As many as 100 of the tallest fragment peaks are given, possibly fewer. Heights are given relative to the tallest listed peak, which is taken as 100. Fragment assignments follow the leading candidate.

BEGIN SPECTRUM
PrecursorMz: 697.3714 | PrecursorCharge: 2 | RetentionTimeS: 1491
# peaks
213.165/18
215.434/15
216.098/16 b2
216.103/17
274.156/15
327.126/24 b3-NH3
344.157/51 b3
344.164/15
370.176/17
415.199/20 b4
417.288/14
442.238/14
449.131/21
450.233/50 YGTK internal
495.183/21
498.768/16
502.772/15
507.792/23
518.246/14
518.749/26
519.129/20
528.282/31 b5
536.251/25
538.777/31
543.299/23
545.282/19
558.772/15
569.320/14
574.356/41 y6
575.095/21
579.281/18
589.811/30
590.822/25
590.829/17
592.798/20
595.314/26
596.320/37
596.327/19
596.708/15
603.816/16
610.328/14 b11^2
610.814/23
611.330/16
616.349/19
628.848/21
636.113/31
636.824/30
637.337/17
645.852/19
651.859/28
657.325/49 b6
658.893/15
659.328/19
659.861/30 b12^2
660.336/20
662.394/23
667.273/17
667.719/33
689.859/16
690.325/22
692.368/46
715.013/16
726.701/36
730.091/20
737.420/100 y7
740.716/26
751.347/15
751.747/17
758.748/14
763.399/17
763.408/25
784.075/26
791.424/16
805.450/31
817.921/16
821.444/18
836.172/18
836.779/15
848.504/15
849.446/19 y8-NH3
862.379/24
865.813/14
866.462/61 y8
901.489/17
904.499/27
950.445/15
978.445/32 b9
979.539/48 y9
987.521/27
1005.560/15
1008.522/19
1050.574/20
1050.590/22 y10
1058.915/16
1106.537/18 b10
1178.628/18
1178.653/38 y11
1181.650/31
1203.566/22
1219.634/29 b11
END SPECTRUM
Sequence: SQQALEYGTKLVG (confident)
Modified residues: none
Formula: C61H100N16O21
Mass error: +2.4 ppm
Intensity explained: 29%
Source protein: Succinate--CoA ligase [ADP/GDP-forming] subunit alpha, mitochondrial (Suclg1, Q9WUM5)
Measured neutral mass: 1392.728 Da

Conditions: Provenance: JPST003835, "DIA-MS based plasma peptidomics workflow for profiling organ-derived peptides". The sample is from Mus musculus. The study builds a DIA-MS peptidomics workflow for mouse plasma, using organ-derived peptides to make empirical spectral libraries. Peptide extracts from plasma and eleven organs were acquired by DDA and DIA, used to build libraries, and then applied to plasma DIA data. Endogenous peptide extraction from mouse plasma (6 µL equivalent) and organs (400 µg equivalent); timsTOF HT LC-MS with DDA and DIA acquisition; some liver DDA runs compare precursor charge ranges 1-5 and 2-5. Recorded for this sample: material: liver; extract: endogenous peptide extract. No protease step here; the peptides were measured undigested. Acquired on timsTOF HT.